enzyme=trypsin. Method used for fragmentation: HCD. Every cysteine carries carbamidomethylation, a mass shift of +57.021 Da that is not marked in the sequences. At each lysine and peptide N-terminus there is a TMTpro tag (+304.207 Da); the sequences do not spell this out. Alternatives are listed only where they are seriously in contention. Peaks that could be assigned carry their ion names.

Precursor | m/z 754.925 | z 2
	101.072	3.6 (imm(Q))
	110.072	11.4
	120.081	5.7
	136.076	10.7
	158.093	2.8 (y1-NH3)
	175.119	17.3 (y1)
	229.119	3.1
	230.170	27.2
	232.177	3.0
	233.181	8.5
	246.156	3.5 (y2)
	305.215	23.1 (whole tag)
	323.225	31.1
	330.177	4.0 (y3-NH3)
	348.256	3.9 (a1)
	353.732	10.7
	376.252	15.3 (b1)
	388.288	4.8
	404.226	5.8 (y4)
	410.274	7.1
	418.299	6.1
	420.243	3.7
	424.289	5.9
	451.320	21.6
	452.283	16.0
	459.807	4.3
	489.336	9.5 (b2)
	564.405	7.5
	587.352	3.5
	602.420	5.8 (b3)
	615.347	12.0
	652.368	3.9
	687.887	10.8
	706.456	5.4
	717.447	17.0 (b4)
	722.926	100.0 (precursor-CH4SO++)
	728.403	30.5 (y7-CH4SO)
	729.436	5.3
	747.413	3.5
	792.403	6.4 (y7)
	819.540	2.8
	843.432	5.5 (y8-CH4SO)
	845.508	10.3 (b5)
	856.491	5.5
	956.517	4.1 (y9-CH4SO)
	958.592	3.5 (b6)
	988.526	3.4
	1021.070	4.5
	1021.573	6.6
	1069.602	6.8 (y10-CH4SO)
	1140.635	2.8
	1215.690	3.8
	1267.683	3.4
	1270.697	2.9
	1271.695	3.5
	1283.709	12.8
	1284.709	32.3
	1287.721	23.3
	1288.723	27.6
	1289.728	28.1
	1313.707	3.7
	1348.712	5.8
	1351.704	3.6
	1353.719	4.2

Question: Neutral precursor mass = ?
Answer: It is 1507.835 Da, since (m/z − 1.00728) × 2 gives that value.

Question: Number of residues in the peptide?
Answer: Residues: 11.

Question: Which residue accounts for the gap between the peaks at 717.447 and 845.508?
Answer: For a gap of 128.061, the match is glutamine (Q), with residue mass 128.059.

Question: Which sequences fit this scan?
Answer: ALLDQLM[Oxidation]GTAR
Assignment confidence: secure

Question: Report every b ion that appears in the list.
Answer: b1, b2, b3, b4, b5 and b6.